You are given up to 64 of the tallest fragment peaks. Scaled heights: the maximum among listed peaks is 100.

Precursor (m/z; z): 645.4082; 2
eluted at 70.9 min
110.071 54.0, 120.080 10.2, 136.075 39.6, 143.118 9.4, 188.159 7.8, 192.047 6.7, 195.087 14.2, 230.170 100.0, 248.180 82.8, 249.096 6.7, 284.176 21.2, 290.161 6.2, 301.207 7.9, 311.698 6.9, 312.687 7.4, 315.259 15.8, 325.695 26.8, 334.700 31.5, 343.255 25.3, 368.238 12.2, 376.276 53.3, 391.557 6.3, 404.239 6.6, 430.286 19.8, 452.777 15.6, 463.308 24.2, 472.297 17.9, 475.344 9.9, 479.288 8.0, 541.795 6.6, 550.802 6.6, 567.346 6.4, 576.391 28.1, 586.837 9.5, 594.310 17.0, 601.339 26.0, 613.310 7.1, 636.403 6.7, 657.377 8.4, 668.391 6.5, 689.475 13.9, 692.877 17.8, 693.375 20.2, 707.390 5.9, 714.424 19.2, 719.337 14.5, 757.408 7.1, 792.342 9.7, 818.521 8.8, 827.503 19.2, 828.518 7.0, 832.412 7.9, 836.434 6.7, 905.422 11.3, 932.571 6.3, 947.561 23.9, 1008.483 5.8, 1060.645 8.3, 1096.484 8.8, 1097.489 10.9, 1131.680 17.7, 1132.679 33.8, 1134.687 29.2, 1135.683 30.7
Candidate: (tmt)-IEEILSK(tmt)
How sure: about even
Other possibilities: (tmt)-LEELLSK(tmt) - less likely; (tmt)-IEELLSK(tmt) - less likely
The sequence fits with Ile and with Leu.
Assigned peaks, assuming the first: whole tag = 230.17 | a1 = 315.26 | b1 = 343.26 | y1 = 376.28 | y2 = 463.31 | b2 = 472.30 | y3 = 576.39 | b3 = 601.34 | p-H2O^2 = 636.40 | y4 = 689.48 | b4 = 714.42 | y5 = 818.52 | b5 = 827.50 | y6 = 947.56

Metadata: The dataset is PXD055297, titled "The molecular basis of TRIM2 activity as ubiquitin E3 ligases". The study's record names Homo sapiens and Mus musculus. Sample conditions: method: TMT isobaric labelling, high pH reversed-phase fractionation, nanoLC-MS/MS DDA; fraction: fraction 3. Protease for the digest: trypsin. Fragmentation method: HCD.